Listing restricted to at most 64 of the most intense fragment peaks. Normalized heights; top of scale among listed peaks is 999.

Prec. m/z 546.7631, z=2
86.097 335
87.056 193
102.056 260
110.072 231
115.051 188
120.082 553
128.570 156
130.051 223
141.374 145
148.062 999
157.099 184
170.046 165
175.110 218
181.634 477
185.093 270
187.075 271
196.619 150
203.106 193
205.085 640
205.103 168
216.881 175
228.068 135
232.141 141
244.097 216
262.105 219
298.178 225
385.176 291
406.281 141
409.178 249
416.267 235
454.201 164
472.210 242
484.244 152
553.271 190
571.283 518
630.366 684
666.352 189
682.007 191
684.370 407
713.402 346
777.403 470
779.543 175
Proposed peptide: SPTGEVIFGGE
Probability: 0.99
Calculated mass: 1091.5135 Da
Precursor error: -1.7 ppm
Share of listed intensity explained: 59%
Organism: Arabidopsis thaliana
Precursor neutral mass: 1091.512 Da
Termini: one end was not made by the enzyme
Ion assignments: 86.097 = immonium L/I, 87.056 = int GG-CO, 102.056 = immonium E, 115.051 = int GG, 120.082 = immonium F, 130.051 = y1-H2O, 148.062 = y1, 157.099 = a2, 185.093 = b2, 187.075 = y2-H2O, 205.085 = y2, 244.097 = y3-H2O, 262.105 = y3, 385.176 = int PTGE, 409.178 = y4, 454.201 = b5-H2O, 472.210 = b5, 484.244 = int PTGEV, 553.271 = b6-H2O, 571.283 = b6, 666.352 = b7-H2O, 684.370 = b7

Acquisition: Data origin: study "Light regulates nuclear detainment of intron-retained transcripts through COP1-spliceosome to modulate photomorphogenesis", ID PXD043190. The sample derives from Arabidopsis thaliana. Sample details: genotype: DCS2 overexpression (YFP tag); treatment: immunoprecipitation bait DCS2 (YFP tag). The peptides result from digestion with trypsin. Acquired on Orbitrap Fusion with HCD.